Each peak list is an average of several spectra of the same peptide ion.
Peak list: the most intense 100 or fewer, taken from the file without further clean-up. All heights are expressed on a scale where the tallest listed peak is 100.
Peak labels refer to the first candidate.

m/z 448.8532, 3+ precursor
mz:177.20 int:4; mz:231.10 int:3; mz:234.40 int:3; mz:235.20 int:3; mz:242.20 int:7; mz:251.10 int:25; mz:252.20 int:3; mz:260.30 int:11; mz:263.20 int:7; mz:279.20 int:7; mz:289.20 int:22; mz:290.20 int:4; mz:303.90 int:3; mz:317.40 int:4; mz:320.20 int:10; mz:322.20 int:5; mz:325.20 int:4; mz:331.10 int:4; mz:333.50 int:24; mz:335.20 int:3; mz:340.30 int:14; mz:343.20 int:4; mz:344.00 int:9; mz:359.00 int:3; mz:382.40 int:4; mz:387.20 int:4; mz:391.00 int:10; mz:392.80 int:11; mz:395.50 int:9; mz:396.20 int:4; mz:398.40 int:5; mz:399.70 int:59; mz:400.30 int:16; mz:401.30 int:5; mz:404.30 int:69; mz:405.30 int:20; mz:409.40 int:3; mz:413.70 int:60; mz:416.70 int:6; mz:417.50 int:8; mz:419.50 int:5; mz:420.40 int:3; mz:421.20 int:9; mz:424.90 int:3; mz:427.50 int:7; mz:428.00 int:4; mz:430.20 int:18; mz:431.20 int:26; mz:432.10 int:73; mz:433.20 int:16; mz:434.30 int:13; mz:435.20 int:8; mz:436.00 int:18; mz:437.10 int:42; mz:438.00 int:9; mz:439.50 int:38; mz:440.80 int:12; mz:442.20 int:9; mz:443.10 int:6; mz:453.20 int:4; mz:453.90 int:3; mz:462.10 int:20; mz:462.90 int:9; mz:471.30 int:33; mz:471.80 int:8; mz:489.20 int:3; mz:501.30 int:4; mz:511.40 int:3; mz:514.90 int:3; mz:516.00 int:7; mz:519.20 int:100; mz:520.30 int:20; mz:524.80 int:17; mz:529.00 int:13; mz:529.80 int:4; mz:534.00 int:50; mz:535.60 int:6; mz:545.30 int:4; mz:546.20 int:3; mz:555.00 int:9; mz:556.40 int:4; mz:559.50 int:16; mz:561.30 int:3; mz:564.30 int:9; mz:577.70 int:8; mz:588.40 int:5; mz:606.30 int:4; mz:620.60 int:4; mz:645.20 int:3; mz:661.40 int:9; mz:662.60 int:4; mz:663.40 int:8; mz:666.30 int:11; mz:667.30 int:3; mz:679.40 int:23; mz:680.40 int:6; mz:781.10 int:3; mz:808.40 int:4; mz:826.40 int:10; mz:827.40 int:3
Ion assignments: 519.20 = y(4)+ | 404.30 = y(3)+ | 413.70 = b(6)++ | 534.00 = y(8)++ | 471.30 = b(7)++ | 251.10 = a(2)+ | 679.40 = b(5)+ | 289.20 = y(2)+ | 520.30 = y(4)+ M+1 | 405.30 = y(3)+ M+1 | 340.30 = b(5)++ | 529.00 = b(8)++ | 666.30 = y(5)+ | 260.30 = y(4)++ | 826.40 = b(6)+ | 564.30 = b(4)+ | 279.20 = b(2)+ | 680.40 = b(5)+ M+1 | 667.30 = y(5)+ M+1 | 827.40 = b(6)+ M+1
ID: DYREDFDDNR
Confidence: 99%
Lower-ranked matches: nothing close
Bonds covered: 6 of 9 | Taxon: Schizosaccharomyces pombe

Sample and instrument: Material from Schizosaccharomyces pombe was analysed. Fragmentation technique: CID. Fragments were measured at unit resolution, so match them within 0.5 m/z.